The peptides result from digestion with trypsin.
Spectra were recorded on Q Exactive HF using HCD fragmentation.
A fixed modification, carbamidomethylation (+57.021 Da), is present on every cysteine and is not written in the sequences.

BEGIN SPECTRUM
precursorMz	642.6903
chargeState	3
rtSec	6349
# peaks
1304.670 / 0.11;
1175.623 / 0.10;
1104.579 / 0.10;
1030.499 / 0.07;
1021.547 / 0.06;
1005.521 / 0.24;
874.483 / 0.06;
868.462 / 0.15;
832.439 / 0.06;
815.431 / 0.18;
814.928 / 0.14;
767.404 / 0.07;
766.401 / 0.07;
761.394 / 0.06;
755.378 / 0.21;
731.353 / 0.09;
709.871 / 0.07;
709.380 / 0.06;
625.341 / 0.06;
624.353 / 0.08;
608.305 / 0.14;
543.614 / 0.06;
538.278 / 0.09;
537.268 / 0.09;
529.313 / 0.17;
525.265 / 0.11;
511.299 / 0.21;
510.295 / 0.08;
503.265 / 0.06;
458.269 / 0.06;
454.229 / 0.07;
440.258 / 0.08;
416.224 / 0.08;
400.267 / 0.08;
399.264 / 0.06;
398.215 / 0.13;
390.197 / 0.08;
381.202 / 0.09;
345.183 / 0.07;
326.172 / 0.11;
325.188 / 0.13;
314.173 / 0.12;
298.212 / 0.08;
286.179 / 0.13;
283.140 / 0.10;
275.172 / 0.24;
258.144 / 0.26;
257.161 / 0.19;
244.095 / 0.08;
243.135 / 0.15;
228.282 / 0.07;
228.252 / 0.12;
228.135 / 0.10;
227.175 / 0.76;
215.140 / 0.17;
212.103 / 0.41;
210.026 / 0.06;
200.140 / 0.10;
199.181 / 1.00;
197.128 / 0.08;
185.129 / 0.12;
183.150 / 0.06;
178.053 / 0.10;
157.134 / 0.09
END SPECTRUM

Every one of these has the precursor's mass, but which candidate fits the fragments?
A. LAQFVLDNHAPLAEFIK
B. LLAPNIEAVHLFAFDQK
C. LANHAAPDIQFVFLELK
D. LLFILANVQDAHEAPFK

B
Matched b and y ions by option: 1 for A, 16 for B, 1 for C and 1 for D.

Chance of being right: 99%
What each peak is:
| m/z | ion |
|---|---|
| 157.134 | LA-CO internal |
| 185.129 | LA internal |
| 199.181 | a2 |
| 200.140 | NI-CO internal |
| 212.103 | PN internal |
| 215.140 | IE-CO internal |
| 227.175 | b2 |
| 228.135 | NI internal |
| 243.135 | IE internal |
| 244.095 | DQ internal |
| 257.161 | y2-H2O |
| 258.144 | y2-NH3 |
| 275.172 | y2 |
| 283.140 | APN internal |
| 298.212 | b3 |
| 314.173 | IEA internal |
| 325.188 | PNI internal |
| 390.197 | y3 |
| 454.229 | PNIE internal |
| 503.265 | y8^2 |
| 525.265 | PNIEA internal |
| 537.268 | y4 |
| 608.305 | y5 |
| 709.380 | y12^2 |
| 755.378 | y6 |
| 766.401 | y13^2 |
| 814.928 | y14^2 |
| 815.431 | y14^2 13C |
| 868.462 | y7 |
| 1005.521 | y8 |
| 1104.579 | y9 |
| 1175.623 | y10 |
| 1304.670 | y11 |